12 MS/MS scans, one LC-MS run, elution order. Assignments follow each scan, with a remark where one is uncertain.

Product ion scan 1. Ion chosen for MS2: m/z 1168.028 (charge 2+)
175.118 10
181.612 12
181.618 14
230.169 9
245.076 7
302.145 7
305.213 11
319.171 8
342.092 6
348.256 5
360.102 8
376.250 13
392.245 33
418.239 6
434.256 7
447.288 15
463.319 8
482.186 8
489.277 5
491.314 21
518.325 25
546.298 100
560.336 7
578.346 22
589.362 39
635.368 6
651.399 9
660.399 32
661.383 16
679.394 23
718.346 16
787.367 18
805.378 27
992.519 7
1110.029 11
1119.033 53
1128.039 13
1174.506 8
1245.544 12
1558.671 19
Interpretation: (tmtpro)-SVSTPSEAGS(ph)QDSGDGAVGSR (moderate); (tmtpro)-SVSTPSEAGSQDS(ph)GDGAVGSR (very low)
The site of the modification is ambiguous.
Source protein: Cytoplasmic dynein 1 intermediate chain 2 (DYNC1I2, Q13409); Neutral mass: 2334.041 Da
Interpreted peaks (top candidate):
* 175.118 = y1
* 319.171 = y3
* 418.239 = y4
* 489.277 = y5
* 546.298 = y6
* 718.346 = y8
* 805.378 = y9
* 392.245 = b1
* 491.314 = b2
* 578.346 = b3
* 679.394 = b4
* 992.519 = b7
* 302.145 = y3-NH3
* 787.367 = y9-H2O
* 1174.506 = y13-H3PO4
* 1245.544 = y14-H3PO4
* 1558.671 = y17-H3PO4
* 560.336 = b3-H2O
* 661.383 = b4-H2O
* 463.319 = a2
* 651.399 = a4
* 1119.033 = precursor-H3PO4++
* 305.213 = cleaved tag

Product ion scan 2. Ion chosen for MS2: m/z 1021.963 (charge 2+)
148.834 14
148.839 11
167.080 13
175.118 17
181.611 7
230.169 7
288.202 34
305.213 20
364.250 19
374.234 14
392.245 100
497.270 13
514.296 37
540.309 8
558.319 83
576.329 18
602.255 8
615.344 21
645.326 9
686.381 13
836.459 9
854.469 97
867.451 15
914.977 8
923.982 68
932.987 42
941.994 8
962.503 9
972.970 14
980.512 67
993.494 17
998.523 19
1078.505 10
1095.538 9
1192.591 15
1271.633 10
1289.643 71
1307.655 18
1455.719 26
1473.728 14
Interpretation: (tmtpro)-SPS(ph)PPDGS(ph)PAATPEIR (moderate); (tmtpro)-S(ph)PSPPDGS(ph)PAATPEIR (very low)
The site of the modification is ambiguous.
Source protein: Myc box-dependent-interacting protein 1 (BIN1, O00499); Neutral mass: 2041.911 Da
Interpreted peaks (top candidate):
* 175.118 = y1
* 288.202 = y2
* 514.296 = y4
* 615.344 = y5
* 686.381 = y6
* 854.469 = y8
* 392.245 = b1
* 497.270 = y4-NH3
* 836.459 = y8-H2O
* 980.512 = y10-H3PO4
* 1095.538 = y11-H3PO4
* 1192.591 = y12-H3PO4
* 1289.643 = y13-H3PO4
* 645.326 = y13-H3PO4++
* 558.319 = b3-H3PO4
* 867.451 = b6-H3PO4
* 364.250 = a1
* 972.970 = precursor-H3PO4++
* 305.213 = cleaved tag

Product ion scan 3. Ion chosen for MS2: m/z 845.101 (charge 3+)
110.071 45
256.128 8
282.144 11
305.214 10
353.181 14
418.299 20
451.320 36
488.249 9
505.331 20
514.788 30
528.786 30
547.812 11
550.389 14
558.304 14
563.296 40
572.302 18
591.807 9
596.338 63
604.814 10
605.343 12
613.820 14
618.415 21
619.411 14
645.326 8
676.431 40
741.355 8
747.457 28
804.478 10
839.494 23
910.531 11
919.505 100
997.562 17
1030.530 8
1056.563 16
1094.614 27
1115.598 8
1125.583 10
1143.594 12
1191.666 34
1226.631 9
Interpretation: (tmtpro)-LSLEGDHSTPPSAYGS(ph)VK(tmtpro) (very high)
Matched intensity: 88%; Neutral mass: 2532.281 Da
Interpreted peaks:
* 451.320 = y1
* 550.389 = y2
* 645.326 = y9++
* 418.299 = b1
* 505.331 = b2
* 618.415 = b3
* 747.457 = b4
* 804.478 = b5
* 919.505 = b6
* 1056.563 = b7
* 528.786 = b7++
* 1143.594 = b8
* 572.302 = b8++
* 619.411 = y3-H3PO4
* 676.431 = y4-H3PO4
* 839.494 = y5-H3PO4
* 910.531 = y6-H3PO4
* 997.562 = y7-H3PO4
* 1094.614 = y8-H3PO4
* 547.812 = y8-H3PO4++
* 1191.666 = y9-H3PO4
* 596.338 = y9-H3PO4++
* 1125.583 = b8-H2O
* 563.296 = b8-H2O++
* 1226.631 = b9-H2O
* 613.820 = b9-H2O++
* 1115.598 = a8
* 256.128 = int(PSA)
* 282.144 = int(PPS)
* 353.181 = int(PPSA)
* 110.071 = H immonium
* 305.214 = cleaved tag

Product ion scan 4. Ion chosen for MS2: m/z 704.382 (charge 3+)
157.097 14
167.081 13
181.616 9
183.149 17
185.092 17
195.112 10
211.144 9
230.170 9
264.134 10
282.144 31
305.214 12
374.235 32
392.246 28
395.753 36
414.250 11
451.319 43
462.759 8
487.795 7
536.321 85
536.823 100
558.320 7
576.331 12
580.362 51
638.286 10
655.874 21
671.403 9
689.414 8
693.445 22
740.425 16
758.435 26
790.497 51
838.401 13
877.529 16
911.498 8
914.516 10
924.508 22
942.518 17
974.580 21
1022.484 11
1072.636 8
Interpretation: (tmtpro)-SPSLS(ph)PSPPSPLEK(tmtpro) (high)
Matched intensity: 81%; Source protein: Microtubule-associated protein 1B (MAP1B, P46821); Neutral mass: 2110.124 Da
Interpreted peaks:
* 451.319 = y1
* 580.362 = y2
* 693.445 = y3
* 790.497 = y4
* 395.753 = y4++
* 877.529 = y5
* 974.580 = y6
* 487.795 = y6++
* 536.321 = y7++
* 392.246 = b1
* 576.331 = b3
* 689.414 = b4
* 558.320 = b3-H2O
* 671.403 = b4-H2O
* 758.435 = b5-H3PO4
* 838.401 = b5-H2O
* 942.518 = b7-H3PO4
* 1022.484 = b7-H2O
* 157.097 = int(PS-CO)
* 167.081 = int(PS-H2O)
* 183.149 = int(PL-CO)
* 185.092 = int(PS)
* 195.112 = int(PP)
* 211.144 = int(PL)
* 264.134 = int(PSP-H2O)
* 282.144 = int(PSP)
* 305.214 = cleaved tag
* 536.823 = y7++ M+1

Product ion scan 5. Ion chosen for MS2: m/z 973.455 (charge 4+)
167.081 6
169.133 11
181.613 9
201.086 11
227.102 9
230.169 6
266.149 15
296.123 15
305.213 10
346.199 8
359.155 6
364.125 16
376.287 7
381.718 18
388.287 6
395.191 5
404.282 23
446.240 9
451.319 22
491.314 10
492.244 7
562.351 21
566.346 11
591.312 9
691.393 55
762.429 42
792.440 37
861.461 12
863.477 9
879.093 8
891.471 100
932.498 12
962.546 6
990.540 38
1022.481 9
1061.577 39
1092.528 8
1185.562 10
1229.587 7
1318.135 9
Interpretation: (tmtpro)-VSAEAEVAPVS(ph)PEVTQEVVEEHC(cam)AS(ph)PEDK(tmtpro) (high)
Matched intensity: 78%; Source protein: Microtubule-associated protein 1B (MAP1B, P46821); Neutral mass: 3889.791 Da
Interpreted peaks:
* 451.319 = y1
* 566.346 = y2
* 792.440 = y4
* 404.282 = b1
* 491.314 = b2
* 562.351 = b3
* 691.393 = b4
* 762.429 = b5
* 891.471 = b6
* 990.540 = b7
* 1061.577 = b8
* 861.461 = y5-H3PO4
* 932.498 = y6-H3PO4
* 1092.528 = y7-H3PO4
* 1229.587 = y8-H3PO4
* 1022.481 = y15-H3PO4++
* 376.287 = a1
* 863.477 = a6
* 962.546 = a7
* 201.086 = int(AE)
* 227.102 = int(PE)
* 359.155 = int(TQE)
* 364.125 = int(PVS(ph))
* 305.213 = cleaved tag

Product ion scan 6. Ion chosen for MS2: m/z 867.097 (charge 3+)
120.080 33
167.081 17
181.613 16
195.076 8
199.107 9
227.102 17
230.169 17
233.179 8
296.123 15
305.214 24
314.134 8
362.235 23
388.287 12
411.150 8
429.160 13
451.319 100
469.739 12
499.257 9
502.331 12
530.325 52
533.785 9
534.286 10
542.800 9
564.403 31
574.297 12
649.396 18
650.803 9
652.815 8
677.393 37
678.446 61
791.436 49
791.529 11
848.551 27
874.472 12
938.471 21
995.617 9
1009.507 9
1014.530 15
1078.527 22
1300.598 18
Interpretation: (tmtpro)-GPAFNM(ox)AS(ph)PESDFGINLK(tmtpro) (very high)
Matched intensity: 76%; Source protein: Neuroblast differentiation-associated protein AHNAK (AHNAK, Q09666); Neutral mass: 2598.269 Da
Interpreted peaks:
* 451.319 = y1
* 564.403 = y2
* 678.446 = y3
* 791.529 = y4
* 848.551 = y5
* 995.617 = y6
* 362.235 = b1
* 530.325 = b3
* 677.393 = b4
* 791.436 = b5
* 938.471 = b6
* 1009.507 = b7
* 874.472 = b6-CH4SO
* 1078.527 = b8-H3PO4
* 502.331 = a3
* 649.396 = a4
* 199.107 = int(PE-CO)
* 227.102 = int(PE)
* 296.123 = int(PES-H2O)
* 314.134 = int(PES)
* 429.160 = int(PESD)
* 120.080 = F immonium
* 305.214 = cleaved tag

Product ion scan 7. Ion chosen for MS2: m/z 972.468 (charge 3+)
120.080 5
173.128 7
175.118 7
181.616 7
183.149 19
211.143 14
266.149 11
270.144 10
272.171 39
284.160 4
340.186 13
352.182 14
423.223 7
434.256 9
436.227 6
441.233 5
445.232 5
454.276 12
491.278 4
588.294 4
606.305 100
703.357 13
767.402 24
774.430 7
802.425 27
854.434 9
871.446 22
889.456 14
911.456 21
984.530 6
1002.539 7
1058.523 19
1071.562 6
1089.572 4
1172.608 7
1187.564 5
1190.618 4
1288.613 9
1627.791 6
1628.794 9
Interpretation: (tmtpro)-EGDPVSLSTPLETEFGSPSELS(ph)PR (very high)
Matched intensity: 89%; Source protein: Telomerase Cajal body protein 1 (WRAP53, Q9BUR4); Neutral mass: 2914.382 Da
Interpreted peaks:
* 175.118 = y1
* 272.171 = y2
* 434.256 = b1
* 491.278 = b2
* 606.305 = b3
* 703.357 = b4
* 802.425 = b5
* 889.456 = b6
* 1002.539 = b7
* 1089.572 = b8
* 1190.618 = b9
* 454.276 = y4-H3PO4
* 767.402 = y7-H3PO4
* 854.434 = y8-H3PO4
* 911.456 = y9-H3PO4
* 1058.523 = y10-H3PO4
* 1187.564 = y11-H3PO4
* 1288.613 = y12-H3PO4
* 1627.791 = y15-H3PO4
* 588.294 = b3-H2O
* 871.446 = b6-H2O
* 984.530 = b7-H2O
* 1071.562 = b8-H2O
* 1172.608 = b9-H2O
* 774.430 = a5
* 183.149 = int(PL-CO)
* 211.143 = int(PL)
* 266.149 = int(PVS-H2O)
* 284.160 = int(PVS)
* 340.186 = int(PLE)
* 441.233 = int(TPLE)
* 120.080 = F immonium
* 1628.794 = y15-H3PO4 M+1

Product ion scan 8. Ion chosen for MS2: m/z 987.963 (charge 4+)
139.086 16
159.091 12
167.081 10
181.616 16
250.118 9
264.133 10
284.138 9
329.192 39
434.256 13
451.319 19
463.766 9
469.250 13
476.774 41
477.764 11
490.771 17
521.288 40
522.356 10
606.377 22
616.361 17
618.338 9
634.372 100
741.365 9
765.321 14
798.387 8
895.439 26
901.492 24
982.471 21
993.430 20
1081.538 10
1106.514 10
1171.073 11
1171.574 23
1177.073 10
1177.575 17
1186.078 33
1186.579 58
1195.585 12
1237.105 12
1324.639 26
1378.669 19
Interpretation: (tmtpro)-ESLPTS(ph)PPWTPGASRPPSS(ph)LDGWVSPGPWEPGR (very low); (tmtpro)-ESLPTS(ph)PPWTPGASRPPS(ph)SLDGWVSPGPWEPGR (very low); (tmtpro)-ESLPTS(ph)PPWTPGAS(ph)RPPSSLDGWVSPGPWEPGR (very low); (tmtpro)-ESLPT(ph)SPPWTPGASRPPSS(ph)LDGWVSPGPWEPGR (very low)
The site of the modification is ambiguous.
Neutral mass: 3947.823 Da
Interpreted peaks (top candidate):
* 329.192 = y3
* 741.365 = y6
* 798.387 = y7
* 895.439 = y8
* 982.471 = y9
* 1081.538 = y10
* 1324.639 = y12
* 434.256 = b1
* 521.288 = b2
* 634.372 = b3
* 1186.078 = y23-H3PO4++
* 616.361 = b3-H2O
* 901.492 = b6-H3PO4
* 606.377 = a3
* 284.138 = int(PW)
* 469.250 = int(PGASR)
* 159.091 = W immonium
* 1186.579 = y23-H3PO4++ M+1

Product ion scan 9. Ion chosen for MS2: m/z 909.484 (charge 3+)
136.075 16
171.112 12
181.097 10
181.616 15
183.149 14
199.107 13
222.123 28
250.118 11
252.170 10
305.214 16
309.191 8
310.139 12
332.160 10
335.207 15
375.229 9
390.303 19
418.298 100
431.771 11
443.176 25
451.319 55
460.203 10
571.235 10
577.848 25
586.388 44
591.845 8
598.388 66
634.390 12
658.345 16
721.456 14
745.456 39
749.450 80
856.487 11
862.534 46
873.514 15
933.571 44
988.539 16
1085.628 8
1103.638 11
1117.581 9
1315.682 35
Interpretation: (tmtpro)-LPAYLATS(ph)PIPTEDQFFK(tmtpro) (high); (tmtpro)-LPAYLAT(ph)SPIPTEDQFFK(tmtpro) (very low)
The site of the modification is ambiguous.
Matched intensity: 79%; Source protein: Phosphatidate phosphatase LPIN2 (LPIN2, Q92539); Neutral mass: 2725.430 Da
Interpreted peaks (top candidate):
* 451.319 = y1
* 598.388 = y2
* 745.456 = y3
* 873.514 = y4
* 988.539 = y5
* 1117.581 = y6
* 1315.682 = y8
* 658.345 = y8++
* 418.298 = b1
* 586.388 = b3
* 749.450 = b4
* 862.534 = b5
* 933.571 = b6
* 856.487 = y4-NH3
* 1103.638 = b8-H3PO4
* 390.303 = a1
* 721.456 = a4
* 171.112 = int(PT-CO)
* 181.097 = int(PT-H2O)
* 199.107 = int(PT)
* 332.160 = int(PAY)
* 443.176 = int(PTED)
* 571.235 = int(PTEDQ)
* 136.075 = Y immonium
* 305.214 = cleaved tag

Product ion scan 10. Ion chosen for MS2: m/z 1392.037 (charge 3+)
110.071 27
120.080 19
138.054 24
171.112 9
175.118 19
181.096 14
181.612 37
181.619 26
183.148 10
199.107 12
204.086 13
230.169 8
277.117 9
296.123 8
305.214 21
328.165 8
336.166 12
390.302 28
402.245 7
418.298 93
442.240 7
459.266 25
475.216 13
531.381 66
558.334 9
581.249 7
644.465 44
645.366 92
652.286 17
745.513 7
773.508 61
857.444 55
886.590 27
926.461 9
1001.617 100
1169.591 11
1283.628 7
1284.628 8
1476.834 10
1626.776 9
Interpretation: (tmtpro)-LILELDPTFEPIPTHMNALGSQANGSVS(ph)PDSVGGGLR (high)
Matched intensity: 86%; Source protein: Tensin-3 (TNS3, Q68CZ2); Neutral mass: 4173.089 Da
Interpreted peaks:
* 175.118 = y1
* 402.245 = y4
* 459.266 = y5
* 558.334 = y6
* 645.366 = y7
* 857.444 = y9
* 418.298 = b1
* 531.381 = b2
* 644.465 = b3
* 773.508 = b4
* 886.590 = b5
* 1001.617 = b6
* 442.240 = y5-NH3
* 926.461 = y10-H3PO4
* 1169.591 = y13-H3PO4
* 1283.628 = y14-H3PO4
* 1626.776 = y18-H3PO4
* 390.302 = a1
* 745.513 = a4
* 171.112 = int(LG)
* 181.096 = int(PT-H2O)
* 199.107 = int(PT)
* 277.117 = int(FE)
* 336.166 = int(PTH)
* 475.216 = int(PTFE)
* 581.249 = int(PTHMN)
* 652.286 = int(PTHMNA)
* 110.071 = H immonium
* 120.080 = F immonium
* 305.214 = cleaved tag
* 1284.628 = y14-H3PO4 M+1

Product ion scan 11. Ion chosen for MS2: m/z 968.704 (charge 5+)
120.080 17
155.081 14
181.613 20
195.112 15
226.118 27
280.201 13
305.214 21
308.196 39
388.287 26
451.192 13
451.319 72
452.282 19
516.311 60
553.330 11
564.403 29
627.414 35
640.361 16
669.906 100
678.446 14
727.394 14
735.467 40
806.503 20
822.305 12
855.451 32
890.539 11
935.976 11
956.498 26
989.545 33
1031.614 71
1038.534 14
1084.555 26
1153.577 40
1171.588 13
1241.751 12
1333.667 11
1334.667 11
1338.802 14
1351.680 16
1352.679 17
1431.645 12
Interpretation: (tmtpro)-FTSSQTQSPT(ph)PPK(tmtpro)PPS(ph)PSFELGLSSFPPLPGAAGNLK(tmtpro) (low); (tmtpro)-FTSSQTQS(ph)PTPPK(tmtpro)PPS(ph)PSFELGLSSFPPLPGAAGNLK(tmtpro) (very low); (tmtpro)-FTSSQTQSPT(ph)PPK(tmtpro)PPSPSFELGLS(ph)SFPPLPGAAGNLK(tmtpro) (very low); (tmtpro)-FTSSQTQSPT(ph)PPK(tmtpro)PPSPS(ph)FELGLSSFPPLPGAAGNLK(tmtpro) (very low)
The site of the modification is ambiguous.
Neutral mass: 4838.484 Da
Interpreted peaks (top candidate):
* 451.319 = y1
* 564.403 = y2
* 678.446 = y3
* 735.467 = y4
* 806.503 = y5
* 1031.614 = y8
* 516.311 = y8++
* 1241.751 = y10
* 1338.802 = y11
* 669.906 = y11++
* 452.282 = b1
* 553.330 = b2
* 640.361 = b3
* 727.394 = b4
* 855.451 = b5
* 956.498 = b6
* 1084.555 = b7
* 1171.588 = b8
* 1038.534 = b13++
* 1153.577 = b8-H2O
* 1351.680 = b10-H3PO4
* 1431.645 = b10-H2O
* 989.545 = b13-H3PO4++
* 155.081 = int(PG)
* 195.112 = int(PP)
* 226.118 = int(PGA)
* 308.196 = int(PPL)
* 627.414 = int(PPK(tmtpro))
* 120.080 = F immonium
* 305.214 = cleaved tag
* 1352.679 = b10-H3PO4 M+1

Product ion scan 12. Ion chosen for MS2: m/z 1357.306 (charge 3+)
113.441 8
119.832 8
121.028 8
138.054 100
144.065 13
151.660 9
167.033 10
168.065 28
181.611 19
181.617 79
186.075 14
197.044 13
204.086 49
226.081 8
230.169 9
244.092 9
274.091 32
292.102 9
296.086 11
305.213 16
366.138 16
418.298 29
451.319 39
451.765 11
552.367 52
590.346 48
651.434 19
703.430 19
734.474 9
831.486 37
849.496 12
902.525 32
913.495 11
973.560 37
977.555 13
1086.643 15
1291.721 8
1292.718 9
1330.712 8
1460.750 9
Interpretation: (tmtpro)-IGDLQAAIEDEMESDENEDLINS(ph)LQDM(ox)VTK(tmtpro) (moderate); (tmtpro)-IGDLQAAIEDEMES(ph)DENEDLINSLQDM(ox)VTK(tmtpro) (very low)
The site of the modification is ambiguous.
Source protein: Unconventional myosin-XVIIIa (MYO18A, Q92614); Neutral mass: 4068.896 Da
Interpreted peaks (top candidate):
* 451.319 = y1
* 552.367 = y2
* 651.434 = y3
* 913.495 = y5
* 418.298 = b1
* 590.346 = b3
* 703.430 = b4
* 831.486 = b5
* 902.525 = b6
* 973.560 = b7
* 1086.643 = b8
* 1330.712 = b10
* 734.474 = y4-CH4SO
* 849.496 = y5-CH4SO
* 977.555 = y6-CH4SO
* 305.213 = cleaved tag

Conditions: Biological source: Homo sapiens. The study asks how inhibition of Aurora kinase B with barasertib changes protein phosphorylation in wild-type and Cdh1 mutant RPE1 cells. Conditions were multiplexed with TMT16 labelling, and phosphopeptides were enriched and analysed; both runs hold the pooled labelled mix. Recorded for this sample: strain: RPE1; material: cells; tmt mix: wild type and Cdh1 mutant, barasertib and untreated. Digest: trypsin. Recorded with HCD fragmentation (instrument: Orbitrap Eclipse).